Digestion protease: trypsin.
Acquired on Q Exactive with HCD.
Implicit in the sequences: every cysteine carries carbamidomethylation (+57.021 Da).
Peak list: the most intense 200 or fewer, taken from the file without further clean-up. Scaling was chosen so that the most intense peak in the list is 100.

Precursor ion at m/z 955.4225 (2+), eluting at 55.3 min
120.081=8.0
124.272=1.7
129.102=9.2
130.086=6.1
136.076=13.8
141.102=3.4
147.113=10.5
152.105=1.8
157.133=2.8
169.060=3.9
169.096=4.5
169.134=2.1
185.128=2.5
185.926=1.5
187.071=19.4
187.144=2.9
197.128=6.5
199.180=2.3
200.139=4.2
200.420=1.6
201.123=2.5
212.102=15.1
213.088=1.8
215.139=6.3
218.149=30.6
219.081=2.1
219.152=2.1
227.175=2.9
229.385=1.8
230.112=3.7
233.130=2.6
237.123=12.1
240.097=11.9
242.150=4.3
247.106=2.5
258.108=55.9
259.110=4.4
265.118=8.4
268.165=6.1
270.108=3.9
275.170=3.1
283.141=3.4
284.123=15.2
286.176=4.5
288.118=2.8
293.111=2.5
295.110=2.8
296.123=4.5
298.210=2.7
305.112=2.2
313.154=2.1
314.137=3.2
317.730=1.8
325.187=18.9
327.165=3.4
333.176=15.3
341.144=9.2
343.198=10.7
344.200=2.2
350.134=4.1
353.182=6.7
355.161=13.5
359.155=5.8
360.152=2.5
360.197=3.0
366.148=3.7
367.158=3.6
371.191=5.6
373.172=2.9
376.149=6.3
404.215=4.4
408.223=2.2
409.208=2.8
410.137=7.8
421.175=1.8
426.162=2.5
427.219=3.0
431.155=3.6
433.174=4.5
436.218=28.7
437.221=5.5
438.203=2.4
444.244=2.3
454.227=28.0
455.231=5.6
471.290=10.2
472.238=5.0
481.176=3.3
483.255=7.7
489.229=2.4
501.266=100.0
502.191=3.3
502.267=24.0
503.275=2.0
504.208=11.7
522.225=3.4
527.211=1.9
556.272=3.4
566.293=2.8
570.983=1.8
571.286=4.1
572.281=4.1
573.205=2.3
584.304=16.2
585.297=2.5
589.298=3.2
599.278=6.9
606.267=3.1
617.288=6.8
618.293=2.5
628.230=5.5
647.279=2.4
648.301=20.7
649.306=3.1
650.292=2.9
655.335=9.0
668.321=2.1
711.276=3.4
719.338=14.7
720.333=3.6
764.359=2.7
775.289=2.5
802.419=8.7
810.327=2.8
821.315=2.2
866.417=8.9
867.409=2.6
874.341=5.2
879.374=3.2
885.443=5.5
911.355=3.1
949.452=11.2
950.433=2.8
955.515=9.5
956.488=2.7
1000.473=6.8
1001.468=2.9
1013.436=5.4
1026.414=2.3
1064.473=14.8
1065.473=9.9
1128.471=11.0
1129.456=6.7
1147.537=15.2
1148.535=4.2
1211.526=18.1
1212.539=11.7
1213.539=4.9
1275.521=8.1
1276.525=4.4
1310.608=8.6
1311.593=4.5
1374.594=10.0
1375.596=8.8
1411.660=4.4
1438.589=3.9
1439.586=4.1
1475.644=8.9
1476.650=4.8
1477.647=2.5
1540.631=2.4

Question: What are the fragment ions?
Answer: 147.113 -> y1 +K; 218.149 -> y2 +A; 333.176 -> y3 +D; 404.215 -> y4 +A; 501.266 -> y5 +P; 648.301 -> y6 +M(ox); 719.338 -> y7 +A; 866.417 -> y8 +F; 1013.436 -> y9 +M(ox); 1128.471 -> y10 +D; 1275.521 -> y11 +F; 1438.589 -> y12 +Y; 187.071 -> b2 +EG; 258.108 -> b3 +A; 371.191 -> b4 +L; 472.238 -> b5 +T; 129.102 -> y1-H2O; 130.086 -> y1-NH3; 200.139 -> y2-H2O; 201.123 -> y2-NH3; 483.255 -> y5-H2O; 584.304 -> y6-CH4SO; 655.335 -> y7-CH4SO; 1064.473 -> y10-CH4SO; 1374.594 -> y12-CH4SO; 1475.644 -> y13-CH4SO; 169.060 -> b2-H2O; 240.097 -> b3-H2O; 353.182 -> b4-H2O; 454.227 -> b5-H2O; 617.288 -> b6-H2O; 764.359 -> b7-H2O; 879.374 -> b8-H2O; 1026.414 -> b9-H2O; 230.112 -> a3; 343.198 -> a4; 444.244 -> a5; 141.102 -> internal-PA-CO; 157.133 -> internal-AL-CO; 169.096 -> internal-PA; 185.128 -> internal-AL; 187.144 -> internal-LT-CO; 197.128 -> internal-LT-H2O; 215.139 -> internal-LT; 219.081 -> internal-AM(ox); 237.123 -> internal-TY-CO; 242.150 -> internal-GAL; 247.106 -> internal-TY-H2O; 265.118 -> internal-TY; 268.165 -> internal-ALT-H2O; 284.123 -> internal-PAD; 286.176 -> internal-ALT; 295.110 -> internal-M(ox)F; 355.161 -> internal-PADA; 366.148 -> internal-M(ox)FA; 410.137 -> internal-FDM(ox); 426.162 -> internal-YFD; 431.155 -> internal-M(ox)PAD; 481.176 -> internal-DM(ox)FA; 527.211 -> internal-TYFD; 120.081 -> Imm-F; 136.076 -> Imm-Y; 219.152 -> y2+i; 259.110 -> b3+i; 344.200 -> a4+i; 455.231 -> b5-H2O+i; 502.267 -> y5+i; 503.275 -> y5+2i; 618.293 -> b6-H2O+i; 649.306 -> y6+i; 1065.473 -> y10-CH4SO+i; 1276.525 -> y11+i; 1375.596 -> y12-CH4SO+i; 1439.586 -> y12+i; 1476.650 -> y13-CH4SO+i; 1477.647 -> y13-CH4SO+2i

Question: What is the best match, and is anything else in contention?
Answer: EGALTYFDM(ox)FAM(ox)PADAK, probability 99%

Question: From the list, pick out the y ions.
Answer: y1, y2, y3, y4, y5, y6, y7, y8, y9, y10, y11 and y12.